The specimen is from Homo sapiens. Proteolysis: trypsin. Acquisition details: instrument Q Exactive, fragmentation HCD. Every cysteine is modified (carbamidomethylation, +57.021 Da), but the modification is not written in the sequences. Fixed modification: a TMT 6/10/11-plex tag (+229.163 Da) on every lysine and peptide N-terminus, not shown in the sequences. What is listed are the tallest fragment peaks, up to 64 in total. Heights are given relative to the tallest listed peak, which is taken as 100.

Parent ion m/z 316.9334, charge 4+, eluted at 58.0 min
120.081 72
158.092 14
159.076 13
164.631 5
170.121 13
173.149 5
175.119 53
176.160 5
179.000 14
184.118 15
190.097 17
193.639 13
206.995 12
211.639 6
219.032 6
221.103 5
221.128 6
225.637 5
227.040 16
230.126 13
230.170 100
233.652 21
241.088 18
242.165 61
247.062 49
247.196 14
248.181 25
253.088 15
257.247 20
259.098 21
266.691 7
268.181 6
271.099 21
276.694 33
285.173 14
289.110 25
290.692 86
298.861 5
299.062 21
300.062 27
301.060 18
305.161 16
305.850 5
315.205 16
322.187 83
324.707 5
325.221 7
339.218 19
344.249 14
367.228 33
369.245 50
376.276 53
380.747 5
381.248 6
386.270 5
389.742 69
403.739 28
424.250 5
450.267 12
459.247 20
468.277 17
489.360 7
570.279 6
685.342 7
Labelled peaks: 175.119 (y1); 322.187 (y2); 459.247 (y3); 230.126 (y3++); 685.342 (y5); 386.270 (b1); 193.639 (b1++); 242.165 (b2++); 290.692 (b3++); 339.218 (b4++); 403.739 (b5++); 158.092 (y1-NH3); 305.161 (y2-NH3); 570.279 (y4-H2O); 233.652 (b2-NH3++); 120.081 (immonium F); 230.170 (whole tag)
Proposed peptide: RPPPEHFR [near certain, 99%]
PTMs: only the fixed ones; Monoisotopic mass: 1263.7039 Da; Precursor mass error: +0.4 ppm; Share of listed intensity explained: 44%; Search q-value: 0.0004; Protein match: RNA-binding protein 12B (RBM12B, Q8IXT5); Protein's organism: Homo sapiens; Stretches of unproven order: none